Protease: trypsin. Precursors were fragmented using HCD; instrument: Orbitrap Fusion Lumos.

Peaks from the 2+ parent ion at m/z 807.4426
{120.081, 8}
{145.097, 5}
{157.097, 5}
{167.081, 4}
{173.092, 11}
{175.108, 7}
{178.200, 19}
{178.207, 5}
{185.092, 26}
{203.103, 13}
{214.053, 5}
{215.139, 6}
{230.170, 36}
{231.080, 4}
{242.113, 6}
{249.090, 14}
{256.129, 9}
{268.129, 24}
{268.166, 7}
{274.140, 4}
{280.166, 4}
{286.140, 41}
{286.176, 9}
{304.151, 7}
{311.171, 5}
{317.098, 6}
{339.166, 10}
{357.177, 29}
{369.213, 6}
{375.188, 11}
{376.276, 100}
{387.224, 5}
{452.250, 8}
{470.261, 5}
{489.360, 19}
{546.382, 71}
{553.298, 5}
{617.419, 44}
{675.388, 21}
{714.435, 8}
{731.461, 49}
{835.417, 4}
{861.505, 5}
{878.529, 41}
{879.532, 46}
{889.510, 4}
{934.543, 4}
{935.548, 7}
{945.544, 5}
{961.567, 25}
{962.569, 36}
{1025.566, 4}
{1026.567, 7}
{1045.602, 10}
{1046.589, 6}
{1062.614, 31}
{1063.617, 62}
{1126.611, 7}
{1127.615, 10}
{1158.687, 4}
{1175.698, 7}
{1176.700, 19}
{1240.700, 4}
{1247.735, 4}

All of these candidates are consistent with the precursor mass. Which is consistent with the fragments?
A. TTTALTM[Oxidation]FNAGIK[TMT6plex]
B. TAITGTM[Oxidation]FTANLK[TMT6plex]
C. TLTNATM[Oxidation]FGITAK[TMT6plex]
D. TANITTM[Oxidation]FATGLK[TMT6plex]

Option A. The counts of b and y ions that match are 11 for A, 5 for B, 2 for C and 4 for D.

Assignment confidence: 99%
Annotated peaks: 120.081 [immonium F] | 145.097 [internal TA-CO] | 173.092 [internal TA] | 175.108 [a2] | 185.092 [b2-H2O] | 203.103 [b2] | 215.139 [internal LT] | 230.170 [intact tag] | 231.080 [internal TM[Oxidation]-H2O] | 249.090 [internal TM[Oxidation]] | 256.129 [internal TTA-H2O] | 268.166 [internal TAL-H2O] | 274.140 [internal TTA] | 286.140 [b3-H2O] | 286.176 [internal TAL] | 304.151 [b3] | 357.177 [b4-H2O] | 375.188 [b4] | 376.276 [y1] | 387.224 [internal TTAL] | 470.261 [b5-H2O] | 489.360 [y2] | 546.382 [y3] | 617.419 [y4] | 714.435 [y5-NH3] | 731.461 [y5] | 861.505 [y6-NH3] | 878.529 [y6] | 879.532 [y6 isotope] | 961.567 [y7-CH4SO] | 1025.566 [y7] | 1062.614 [y8-CH4SO] | 1126.611 [y8] | 1127.615 [y8 isotope] | 1175.698 [y9-CH4SO]